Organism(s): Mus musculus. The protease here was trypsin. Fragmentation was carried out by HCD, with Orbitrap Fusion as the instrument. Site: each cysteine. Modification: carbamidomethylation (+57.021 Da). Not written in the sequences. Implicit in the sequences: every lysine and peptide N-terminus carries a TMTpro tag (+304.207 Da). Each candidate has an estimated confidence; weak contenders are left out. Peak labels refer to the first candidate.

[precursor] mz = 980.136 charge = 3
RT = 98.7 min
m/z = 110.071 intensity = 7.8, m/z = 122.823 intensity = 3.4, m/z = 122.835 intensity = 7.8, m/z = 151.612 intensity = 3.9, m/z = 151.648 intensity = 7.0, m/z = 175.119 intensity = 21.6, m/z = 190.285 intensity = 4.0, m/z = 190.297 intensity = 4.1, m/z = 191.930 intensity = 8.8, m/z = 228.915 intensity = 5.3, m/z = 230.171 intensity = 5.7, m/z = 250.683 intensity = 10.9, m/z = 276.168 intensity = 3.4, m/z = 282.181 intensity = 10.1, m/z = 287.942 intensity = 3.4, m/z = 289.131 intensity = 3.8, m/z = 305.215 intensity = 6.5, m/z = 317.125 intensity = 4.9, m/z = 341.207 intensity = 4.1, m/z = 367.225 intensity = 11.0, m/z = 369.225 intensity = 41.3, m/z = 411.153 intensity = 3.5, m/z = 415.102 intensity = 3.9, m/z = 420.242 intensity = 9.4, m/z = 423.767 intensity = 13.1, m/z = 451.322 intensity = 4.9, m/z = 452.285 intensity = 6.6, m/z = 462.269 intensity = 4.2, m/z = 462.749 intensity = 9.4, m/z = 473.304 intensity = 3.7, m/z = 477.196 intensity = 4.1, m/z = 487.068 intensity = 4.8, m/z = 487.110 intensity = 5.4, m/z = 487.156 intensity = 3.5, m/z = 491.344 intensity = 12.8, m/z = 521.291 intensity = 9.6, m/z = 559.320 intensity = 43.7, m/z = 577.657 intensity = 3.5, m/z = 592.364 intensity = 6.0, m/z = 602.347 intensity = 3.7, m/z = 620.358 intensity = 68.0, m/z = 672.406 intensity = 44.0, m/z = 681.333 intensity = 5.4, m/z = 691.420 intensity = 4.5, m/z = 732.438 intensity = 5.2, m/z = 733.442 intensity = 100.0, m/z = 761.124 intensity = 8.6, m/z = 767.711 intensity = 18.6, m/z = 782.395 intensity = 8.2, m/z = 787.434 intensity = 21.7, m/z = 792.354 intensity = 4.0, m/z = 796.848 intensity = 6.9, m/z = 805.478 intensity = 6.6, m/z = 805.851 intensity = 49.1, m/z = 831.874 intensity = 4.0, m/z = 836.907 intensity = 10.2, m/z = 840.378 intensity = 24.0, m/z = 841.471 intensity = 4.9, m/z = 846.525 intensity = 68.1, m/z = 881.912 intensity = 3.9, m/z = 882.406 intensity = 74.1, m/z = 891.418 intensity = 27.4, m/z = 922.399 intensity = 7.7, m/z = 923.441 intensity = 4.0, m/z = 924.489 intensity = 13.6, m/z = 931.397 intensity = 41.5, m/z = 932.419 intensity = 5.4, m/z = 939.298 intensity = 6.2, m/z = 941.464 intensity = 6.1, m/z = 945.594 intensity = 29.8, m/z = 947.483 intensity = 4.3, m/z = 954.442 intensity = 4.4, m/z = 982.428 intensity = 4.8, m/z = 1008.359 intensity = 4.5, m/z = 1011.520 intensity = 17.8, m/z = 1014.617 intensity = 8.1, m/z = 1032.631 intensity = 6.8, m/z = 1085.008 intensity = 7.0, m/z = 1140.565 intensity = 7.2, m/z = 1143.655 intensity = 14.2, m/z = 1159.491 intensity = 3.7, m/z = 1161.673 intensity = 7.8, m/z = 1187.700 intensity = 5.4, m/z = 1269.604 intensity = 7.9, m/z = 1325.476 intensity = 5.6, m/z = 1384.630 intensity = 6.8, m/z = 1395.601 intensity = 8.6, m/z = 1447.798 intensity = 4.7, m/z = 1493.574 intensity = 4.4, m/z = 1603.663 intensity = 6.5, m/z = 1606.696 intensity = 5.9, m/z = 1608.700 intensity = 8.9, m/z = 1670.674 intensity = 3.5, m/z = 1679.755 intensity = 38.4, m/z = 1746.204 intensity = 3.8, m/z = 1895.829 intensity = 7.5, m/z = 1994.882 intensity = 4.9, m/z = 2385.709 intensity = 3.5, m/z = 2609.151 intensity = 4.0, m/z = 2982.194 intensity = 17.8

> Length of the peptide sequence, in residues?
23 residues in total.

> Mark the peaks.
y1+ 175.12, y2+ 276.17, y4+ 462.27, y5+ 559.32, y6+ 672.41, y7+ 787.43, y8+ 924.49, y8++ 462.75, y9+ 1011.52, y10+ 1140.57, y11+ 1269.60, y12+ 1384.63, b1+ 420.24, b2+ 521.29, b3+ 620.36, b4+ 733.44, b5+ 846.53, b6+ 945.59, b7+ 1032.63, b8+ 1161.67, y15-H3PO4+ 1679.76, y15-H3PO4++ 840.38, y17-H3PO4+ 1895.83, y18-H3PO4+ 1994.88, b3-H2O+ 602.35, b7-H2O+ 1014.62, b8-H2O+ 1143.66, b17-H3PO4++ 1085.01, a3+ 592.36, precursor-H3PO4+++ 947.48, immonium H 110.07, intact tag 305.22

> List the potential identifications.
DTVIIVSEPS[Phospho]EDEESHDLPSVTR, 99%

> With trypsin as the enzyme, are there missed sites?
No.